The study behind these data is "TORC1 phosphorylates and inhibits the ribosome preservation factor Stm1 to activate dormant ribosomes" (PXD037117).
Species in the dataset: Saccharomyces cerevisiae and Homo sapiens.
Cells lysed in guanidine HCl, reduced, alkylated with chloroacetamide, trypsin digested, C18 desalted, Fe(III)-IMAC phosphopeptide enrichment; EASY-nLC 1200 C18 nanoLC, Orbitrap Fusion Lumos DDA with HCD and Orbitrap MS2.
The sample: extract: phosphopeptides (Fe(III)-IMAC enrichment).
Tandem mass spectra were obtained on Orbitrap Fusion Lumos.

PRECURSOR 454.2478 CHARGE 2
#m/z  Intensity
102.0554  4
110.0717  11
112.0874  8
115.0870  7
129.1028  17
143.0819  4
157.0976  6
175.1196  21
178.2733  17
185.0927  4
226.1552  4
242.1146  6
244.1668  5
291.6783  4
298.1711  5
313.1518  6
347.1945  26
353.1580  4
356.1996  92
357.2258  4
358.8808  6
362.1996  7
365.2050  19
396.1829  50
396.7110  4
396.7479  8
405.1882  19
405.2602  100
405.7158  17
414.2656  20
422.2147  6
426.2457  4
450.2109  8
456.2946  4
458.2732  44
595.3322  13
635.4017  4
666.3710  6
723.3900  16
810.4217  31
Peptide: PVT(+79.97)KARR (fairly high)
Modifications: phosphorylation on T3
Molecular formula: C35H67N14O12P
Precursor mass error: +1.1 ppm
Explained intensity: 47%
Residues the ladder does not order: T3-R6
Matched peaks: [(175.1196, "y_1"), (356.1996, "y_5²⁺"), (810.4217, "y_6"), (405.7158, "y_6²⁺"), (347.1945, "y_5-H2O²⁺"), (396.7110, "y_6-H2O²⁺"), (635.4017, "b_6-H3PO4"), (405.2602, "precursor-H3PO4²⁺"), (112.0874, "R-NH3 immonium")]